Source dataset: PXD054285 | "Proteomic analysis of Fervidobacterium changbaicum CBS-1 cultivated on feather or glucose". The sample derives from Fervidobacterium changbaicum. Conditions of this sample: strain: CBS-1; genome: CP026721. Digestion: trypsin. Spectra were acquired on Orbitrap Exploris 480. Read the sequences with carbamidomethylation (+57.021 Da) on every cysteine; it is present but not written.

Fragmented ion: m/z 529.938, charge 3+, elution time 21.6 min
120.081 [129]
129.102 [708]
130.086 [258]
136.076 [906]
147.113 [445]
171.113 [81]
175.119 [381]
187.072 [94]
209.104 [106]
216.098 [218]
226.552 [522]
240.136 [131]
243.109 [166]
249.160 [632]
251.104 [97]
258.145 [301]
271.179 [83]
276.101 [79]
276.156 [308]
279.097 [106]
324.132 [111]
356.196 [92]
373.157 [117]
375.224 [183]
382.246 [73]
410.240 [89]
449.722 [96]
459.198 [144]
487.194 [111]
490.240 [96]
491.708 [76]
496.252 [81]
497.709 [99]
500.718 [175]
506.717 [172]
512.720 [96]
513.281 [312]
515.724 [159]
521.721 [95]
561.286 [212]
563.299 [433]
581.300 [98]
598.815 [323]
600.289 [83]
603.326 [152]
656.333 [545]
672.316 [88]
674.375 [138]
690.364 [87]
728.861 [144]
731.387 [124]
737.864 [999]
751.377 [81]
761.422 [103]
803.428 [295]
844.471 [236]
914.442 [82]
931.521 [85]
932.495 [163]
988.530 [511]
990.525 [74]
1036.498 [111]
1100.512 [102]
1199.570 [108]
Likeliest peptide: IYDAHGKEIGEVEK
Certainty: high
Lower-ranked matches: none close
Calculated mass: 1586.7940 Da; Intensity explained: 61%; Bonds covered: 12 of 13; Protein match: Phospho-sugar mutase (CBS1_03985, A0ABX5QRM6); Location: 499-512; Protein's organism: Fervidobacterium changbaicum; Measured neutral mass: 1586.792 Da
Fragment annotation:
y1-H2O: 129.102
y1-NH3: 130.086
Y immonium: 136.076
y1: 147.113
internal-IG: 171.113
internal-DA: 187.072
internal-AH: 209.104
a2: 249.160
internal-YD-CO: 251.104
y2-H2O: 258.145
y2: 276.156
internal-YD: 279.097
internal-DAH: 324.132
y3: 375.224
internal-YDAH: 487.194
y5: 561.286
y10++: 563.299
y11++: 598.815
b5: 600.289
y12++: 656.333
y6: 674.375
y13-H2O++: 728.861
y13++: 737.864
y7: 803.428
b8: 914.442
y8: 931.521
y9: 988.530